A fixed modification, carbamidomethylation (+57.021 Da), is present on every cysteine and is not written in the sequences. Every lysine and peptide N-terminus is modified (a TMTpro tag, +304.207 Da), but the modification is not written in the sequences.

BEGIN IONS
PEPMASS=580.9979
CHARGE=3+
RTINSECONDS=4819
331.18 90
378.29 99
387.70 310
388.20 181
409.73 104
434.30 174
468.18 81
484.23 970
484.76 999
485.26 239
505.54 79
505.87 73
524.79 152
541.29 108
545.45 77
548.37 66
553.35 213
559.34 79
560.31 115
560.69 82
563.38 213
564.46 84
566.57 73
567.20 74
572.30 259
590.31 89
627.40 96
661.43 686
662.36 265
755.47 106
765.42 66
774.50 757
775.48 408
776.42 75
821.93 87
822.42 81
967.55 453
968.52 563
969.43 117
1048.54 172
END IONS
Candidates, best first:
  DVAALPDPVGEVVR	fairly high
Calculated mass: 1739.9742 Da; Precursor error: -1.4 ppm; Intensity explained: 53%; Cleavages seen: 4 of 13; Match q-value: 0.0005; Source protein: Gamma-glutamyl phosphate reductase (proA, A0A291Q8B3); Organism: Streptomyces formicae; Observed mass: 1739.972 Da; Order not shown by the fragments: D1-A3, A4-L5, P6-D7, P8-V9, G10-R14
What each peak is: y5+ (559.34); y7+ (755.47); y7++ (378.29); y9+ (967.55); y9++ (484.23); b3+ (590.31); b5+ (774.50); y11-H2O++ (567.20); b3-H2O+ (572.30); b7-H2O+ (968.52); y5-H2O+ or y10++ (541.29); b4+ or y13++ (661.43); b5+ isotope (775.48); b7-H2O+ isotope (969.43)

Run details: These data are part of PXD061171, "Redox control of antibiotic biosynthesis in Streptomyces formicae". The origin of the sample is Streptomyces formicae. Experimental condition: material: whole-cell biomass; medium: SFM agar; time: 5 days growth. Proteolytic enzyme: trypsin. Which instrument and fragmentation? Orbitrap Eclipse and CID. Fragment tolerance: 0.5 m/z.